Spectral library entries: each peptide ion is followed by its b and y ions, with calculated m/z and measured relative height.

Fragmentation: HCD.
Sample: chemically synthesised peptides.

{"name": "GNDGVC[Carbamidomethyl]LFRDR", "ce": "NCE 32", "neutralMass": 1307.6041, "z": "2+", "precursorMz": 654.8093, "data": [[172.0717, 5, "b2"], [175.1190, 28, "y1"], [287.0986, 4, "b3"], [290.1459, 4, "y2"], [344.1201, 5, "b4"], [433.7187, 5, "y6++"], [443.1885, 2, "b5"], [483.2529, 2, "y7++"], [511.7636, 100, "y8++"], [569.2771, 5, "y9++"], [593.3154, 1, "y4"], [626.2986, 2, "y10++"], [706.3995, 1, "y5"], [866.4301, 5, "y6"], [1019.4727, 1, "b9"], [1134.4996, 15, "b10"]]}

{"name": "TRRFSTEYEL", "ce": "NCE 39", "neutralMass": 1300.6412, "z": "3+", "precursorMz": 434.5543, "data": [[132.1019, 61, "y1"], [207.6322, 4, "b3++"], [258.1561, 2, "b2"], [281.1664, 2, "b4++"], [324.6824, 4, "b5++"], [375.2063, 11, "b6++"], [414.2572, 2, "b3"], [439.7276, 100, "b7++"], [521.2593, 8, "b8++"], [585.7805, 3, "b9++"], [749.4053, 1, "b6"], [878.4479, 4, "b7"]]}

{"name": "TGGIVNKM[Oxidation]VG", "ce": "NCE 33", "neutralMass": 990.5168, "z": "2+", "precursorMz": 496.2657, "data": [[159.0764, 58, "b2"], [175.1077, 16, "y2"], [216.0979, 100, "b3"], [322.1431, 16, "y3"], [329.1819, 31, "b4"], [409.2155, 7, "b8++"], [428.2504, 15, "b5"], [450.2381, 31, "y4"], [542.2933, 7, "b6"], [564.2810, 44, "y5"], [663.3494, 51, "y6"], [670.3882, 40, "b7"], [817.4236, 33, "b8"], [833.4550, 8, "y8"], [890.4764, 7, "y9"]]}

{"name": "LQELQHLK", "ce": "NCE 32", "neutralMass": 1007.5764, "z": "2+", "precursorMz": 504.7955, "data": [[147.1128, 16, "y1"], [242.1499, 52, "b2"], [260.1969, 13, "y2"], [371.1925, 18, "b3"], [397.2558, 33, "y3"], [448.2534, 10, "y7++"], [484.2766, 1, "b4"], [525.3143, 11, "y4"], [638.3984, 25, "y5"], [767.4410, 100, "y6"], [862.4781, 3, "b7"], [895.4996, 14, "y7"]]}

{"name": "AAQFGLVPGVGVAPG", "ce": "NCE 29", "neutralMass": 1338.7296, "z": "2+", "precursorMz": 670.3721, "data": [[143.0815, 2, "b2"], [173.0921, 100, "y2"], [244.1292, 14, "y3"], [271.1401, 8, "b3"], [418.2085, 3, "b4"], [475.2299, 5, "b5"], [499.2875, 2, "y6"], [588.3140, 20, "b6"], [653.3617, 41, "y8"], [687.3824, 26, "b7"], [752.4301, 8, "y9"], [841.4567, 2, "b9"], [940.5251, 5, "b10"], [997.5466, 9, "b11"], [1096.6150, 3, "b12"], [1167.6521, 6, "b13"]]}

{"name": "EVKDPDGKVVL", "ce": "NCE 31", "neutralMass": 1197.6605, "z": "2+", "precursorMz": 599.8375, "data": [[132.1019, 19, "y1"], [229.1183, 18, "b2"], [231.1703, 58, "y2"], [472.2402, 53, "b4"], [484.7560, 31, "b9++"], [485.7820, 46, "y9++"], [534.2902, 33, "b10++"], [727.4349, 100, "y7"], [842.4618, 29, "y8"], [869.4363, 45, "b8"], [968.5048, 22, "b9"], [970.5568, 34, "y9"], [1067.5731, 15, "b10"]]}

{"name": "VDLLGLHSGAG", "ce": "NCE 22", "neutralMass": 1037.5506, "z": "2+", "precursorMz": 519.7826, "data": [[147.0764, 3, "y2"], [215.1026, 33, "b2"], [291.1299, 3, "y4"], [328.1867, 54, "b3"], [412.7349, 23, "y9++"], [428.1888, 12, "y5"], [441.2708, 17, "b4"], [482.2665, 10, "b10++"], [498.2922, 4, "b5"], [541.2729, 9, "y6"], [598.2944, 100, "y7"], [611.3763, 3, "b6"], [711.3784, 52, "y8"], [748.4352, 3, "b7"], [824.4625, 41, "y9"], [939.4894, 22, "y10"]]}

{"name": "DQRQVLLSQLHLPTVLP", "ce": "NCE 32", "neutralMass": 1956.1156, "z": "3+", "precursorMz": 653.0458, "data": [[116.0706, 100, "y1"], [229.1547, 15, "y2"], [427.2481, 1, "b7++"], [534.7935, 2, "b9++"], [591.3355, 2, "b10++"], [627.3209, 2, "b5"], [659.8649, 37, "b11++"], [716.4070, 40, "b12++"], [740.4050, 2, "b6"], [764.9333, 2, "b13++"], [815.4572, 16, "b14++"], [853.4890, 2, "b7"], [864.9914, 14, "b15++"], [921.5516, 7, "y16++"], [1181.6637, 4, "b10"]]}

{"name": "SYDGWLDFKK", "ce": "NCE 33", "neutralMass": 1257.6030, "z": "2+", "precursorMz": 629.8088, "data": [[147.1128, 15, "y1"], [251.1026, 39, "b2"], [275.2078, 19, "y2"], [366.1296, 16, "b3"], [422.2762, 33, "y3"], [423.1510, 5, "b4"], [447.2476, 6, "y7++"], [504.7611, 9, "y8++"], [537.3031, 29, "y4"], [586.2928, 9, "y9++"], [609.2303, 2, "b5"], [650.3872, 36, "y5"], [836.4665, 16, "y6"], [893.4880, 62, "y7"], [1008.5149, 100, "y8"]]}

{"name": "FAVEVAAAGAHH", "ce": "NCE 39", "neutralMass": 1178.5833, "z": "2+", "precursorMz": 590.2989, "data": [[156.0768, 34, "y1"], [219.1128, 100, "b2"], [293.1357, 29, "y2"], [318.1812, 26, "b3"], [364.1728, 7, "y3"], [421.1942, 20, "y4"], [447.2238, 17, "b4"], [492.2314, 22, "y5"], [563.2685, 24, "y6"], [634.3056, 34, "y7"], [733.3740, 20, "y8"], [862.4166, 18, "y9"], [961.4850, 7, "y10"]]}

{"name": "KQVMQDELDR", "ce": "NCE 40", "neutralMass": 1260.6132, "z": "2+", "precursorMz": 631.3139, "data": [[175.1190, 100, "y1"], [257.1608, 15, "b2"], [290.1459, 8, "y2"], [356.2292, 10, "b3"], [403.2299, 22, "y3"], [487.2697, 1, "b4"], [532.2725, 57, "y4"], [647.2995, 21, "y5"], [775.3581, 24, "y6"], [906.3986, 65, "y7"], [1005.4670, 73, "y8"], [1133.5255, 27, "y9"]]}